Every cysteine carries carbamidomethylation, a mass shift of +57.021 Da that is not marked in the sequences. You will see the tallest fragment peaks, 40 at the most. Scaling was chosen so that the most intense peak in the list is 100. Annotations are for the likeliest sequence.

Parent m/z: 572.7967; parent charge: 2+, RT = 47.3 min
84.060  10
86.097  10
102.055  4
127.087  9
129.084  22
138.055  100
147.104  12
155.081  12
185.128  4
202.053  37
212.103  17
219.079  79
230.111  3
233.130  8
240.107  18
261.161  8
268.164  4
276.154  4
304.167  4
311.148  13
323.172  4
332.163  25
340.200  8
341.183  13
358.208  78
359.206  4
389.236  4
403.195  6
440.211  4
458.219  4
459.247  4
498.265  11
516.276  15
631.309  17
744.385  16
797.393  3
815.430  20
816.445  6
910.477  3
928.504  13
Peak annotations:
| m/z | ion |
|---|---|
| 86.097 | Imm-L/I |
| 102.055 | a1 |
| 230.111 | a2 |
| 276.154 | y2 |
| 389.236 | y3 |
| 816.445 | y7 |
Ranked matches:
1. EQAANLEIEK (prob. 90%)
Modified residues: none | Elemental formula: C48H81N13O19 | Theoretical neutral mass: 1143.5772 Da | Mass error: +1.5 ppm | Matched intensity: 5% | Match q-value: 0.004 | Species: Streptococcus pneumoniae | Order taken from the database: E1-A3, A4-E7, E9-K10
Probable co-eluting peptide: AM(ox)IALDGTPNK/2 at m/z 573.80, with b2 219.079, b3 332.163, y3 358.208, y5 516.276, b6 631.309, y7 744.385, y8 815.430, y9 928.504

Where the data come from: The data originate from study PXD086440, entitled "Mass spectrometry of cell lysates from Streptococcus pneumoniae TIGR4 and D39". Organisms in this study: Streptococcus pneumoniae TIGR4 and Streptococcus pneumoniae D39. Enzyme used for proteolysis: trypsin. The experiment used Q Exactive HF as its mass spectrometer.